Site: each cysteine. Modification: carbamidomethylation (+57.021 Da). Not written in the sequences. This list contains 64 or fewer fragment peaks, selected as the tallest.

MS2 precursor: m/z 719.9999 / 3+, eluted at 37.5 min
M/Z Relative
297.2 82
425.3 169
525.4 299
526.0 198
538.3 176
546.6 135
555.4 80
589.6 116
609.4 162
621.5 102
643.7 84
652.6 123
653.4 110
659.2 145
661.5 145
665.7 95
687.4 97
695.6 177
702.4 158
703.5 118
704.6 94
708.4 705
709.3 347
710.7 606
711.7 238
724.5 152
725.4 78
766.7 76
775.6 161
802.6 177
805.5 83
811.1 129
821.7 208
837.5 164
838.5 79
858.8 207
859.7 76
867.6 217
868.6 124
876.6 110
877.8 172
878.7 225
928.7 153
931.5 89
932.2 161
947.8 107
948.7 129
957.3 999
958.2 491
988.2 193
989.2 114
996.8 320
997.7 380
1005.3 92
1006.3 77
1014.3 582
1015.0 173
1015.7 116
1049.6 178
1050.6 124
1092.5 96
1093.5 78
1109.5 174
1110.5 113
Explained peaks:
957.3 → y17++
1014.3 → y18++
996.8 → b18++
525.4 → y9++
867.6 → b16++
821.7 → y14++
1049.6 → y9
695.6 → y12++
538.3 → y4
1109.5 → b10
425.3 → y3
837.5 → y7
609.4 → y5
775.6 → b14++
928.7 → y16++
724.5 → y6
661.5 → b12++
811.1 → b15++
1050.6 → y9 iso1
589.6 → y10++
1110.5 → b10 iso1
931.5 → b17++
297.2 → y2
555.4 → b10++
838.5 → y7 iso1
725.4 → y6 iso1
Candidate: MNGTLDHPDQPDLDAIKMF (99%)
Mods: none
Mass error: -4.3 ppm
Share of listed intensity explained: 44%
Cleavages seen: 14 of 18
Protein match: CUGBP Elav-like family member 1 (CELF1, Q92879)
Species: Homo sapiens
Observed mass: 2156.978 Da
Cleavage: one end was not made by the enzyme
Order taken from the database: T4-L5, D6-H7, P8-D9, P11-D12

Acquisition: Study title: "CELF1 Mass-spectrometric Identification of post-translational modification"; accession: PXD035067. Sample species: Homo sapiens. Conditions of this sample: strain: MCF-10A; material: cells, GFP-CELF1 immunoprecipitate gel band; genotype: overexpression of GFP-tagged wild-type CELF1; extract: trypsin digest. Digestion protease: trypsin. Fragmentation by CID; spectra measured on Orbitrap Fusion Lumos. MS2 resolution: low (0.5 m/z tolerance).